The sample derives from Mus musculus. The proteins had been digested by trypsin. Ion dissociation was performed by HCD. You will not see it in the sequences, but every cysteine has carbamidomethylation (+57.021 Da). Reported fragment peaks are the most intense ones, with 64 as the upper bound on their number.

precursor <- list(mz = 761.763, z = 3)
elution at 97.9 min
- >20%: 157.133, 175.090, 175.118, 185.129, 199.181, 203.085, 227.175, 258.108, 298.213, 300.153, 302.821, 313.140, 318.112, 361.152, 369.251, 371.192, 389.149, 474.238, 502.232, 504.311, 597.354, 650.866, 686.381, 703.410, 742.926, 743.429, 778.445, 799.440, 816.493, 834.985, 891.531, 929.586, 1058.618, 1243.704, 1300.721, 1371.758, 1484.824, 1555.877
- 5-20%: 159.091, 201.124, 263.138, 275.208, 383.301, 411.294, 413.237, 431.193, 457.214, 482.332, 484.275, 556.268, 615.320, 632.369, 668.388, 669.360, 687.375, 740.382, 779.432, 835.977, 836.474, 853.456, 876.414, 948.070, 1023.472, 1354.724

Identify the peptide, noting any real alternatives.
MADAIILAIAGGQELLAQTQKK, 99%

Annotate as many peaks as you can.
275.208 → y2 +KK
504.311 → y4 +TQ
632.369 → y5 +Q
703.410 → y6 +A
816.493 → y7 +L
929.586 → y8 +L
1058.618 → y9 +E
1243.704 → y11 +GQ
1300.721 → y12 +G
650.866 → y12++
1371.758 → y13 +A
686.381 → y13++
742.926 → y14++ +I
1555.877 → y15 +A
778.445 → y15++
834.985 → y16++ +L
891.531 → y17++ +I
948.070 → y18++ +I
203.085 → b2 +MA
318.112 → b3 +D
389.149 → b4 +A
502.232 → b5 +I
615.320 → b6 +I
799.440 → b8 +LA
175.090 → a2
361.152 → a4
474.238 → a5
157.133 → int(AI-CO)
185.129 → int(AI)
199.181 → int(II-CO)
227.175 → int(II)
258.108 → int(QE)
298.213 → int(AII)
300.153 → int(DAI)
369.251 → int(LAIA)
371.192 → int(QEL)
411.294 → int(AIIL)
413.237 → int(DAII)
484.275 → int(QELL)
743.429 → y14++ isotope

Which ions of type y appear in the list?
y2, y4, y5, y6, y7, y8, y9, y11, y12, y13, y14, y15, y16, y17 and y18.

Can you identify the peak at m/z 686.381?
Assignment for m/z 686.381: y13++, i.e. the last 13 residues (AGGQELLAQTQKK), charge 2+.

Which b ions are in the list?
b2, b3, b4, b5, b6 and b8.

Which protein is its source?
Protein transport protein Sec31A (Sec31a, Q3UPL0), residues 594 to 615.